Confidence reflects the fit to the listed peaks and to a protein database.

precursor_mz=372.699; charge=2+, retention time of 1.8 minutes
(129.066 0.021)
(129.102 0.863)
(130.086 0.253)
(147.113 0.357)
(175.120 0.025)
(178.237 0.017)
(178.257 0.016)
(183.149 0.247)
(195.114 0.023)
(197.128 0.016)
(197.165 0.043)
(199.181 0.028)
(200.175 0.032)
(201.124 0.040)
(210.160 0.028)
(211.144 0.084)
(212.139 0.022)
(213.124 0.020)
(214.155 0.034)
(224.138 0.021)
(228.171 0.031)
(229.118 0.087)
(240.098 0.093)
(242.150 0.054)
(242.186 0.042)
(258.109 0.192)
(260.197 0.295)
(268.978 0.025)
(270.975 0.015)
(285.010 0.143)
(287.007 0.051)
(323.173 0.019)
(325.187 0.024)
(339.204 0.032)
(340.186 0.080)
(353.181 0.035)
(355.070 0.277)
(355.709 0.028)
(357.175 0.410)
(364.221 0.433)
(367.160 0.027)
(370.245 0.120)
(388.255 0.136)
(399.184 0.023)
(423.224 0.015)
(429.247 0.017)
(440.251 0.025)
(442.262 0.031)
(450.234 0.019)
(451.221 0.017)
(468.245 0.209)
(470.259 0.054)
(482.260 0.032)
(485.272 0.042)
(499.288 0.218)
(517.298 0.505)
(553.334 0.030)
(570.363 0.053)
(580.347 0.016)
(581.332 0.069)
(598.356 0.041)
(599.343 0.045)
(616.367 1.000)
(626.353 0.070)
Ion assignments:
ion	m/z
y1	147.113
y4	429.247
b2	229.118
y1-H2O	129.102
y1-NH3	130.086
a2	201.124
Peptide call: EVSPQGK, 0.85
Modifications: none
Explained intensity: 22%
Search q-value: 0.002
Measured neutral mass: 743.383 Da
Stretches of unproven order: E1-V2, P4-G6

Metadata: Sample: Moorella thermoacetica ATCC 39073. Sample details: strain: ATCC 39073. Enzymatic digestion was performed using trypsin. Measured on Orbitrap Fusion Lumos (HCD).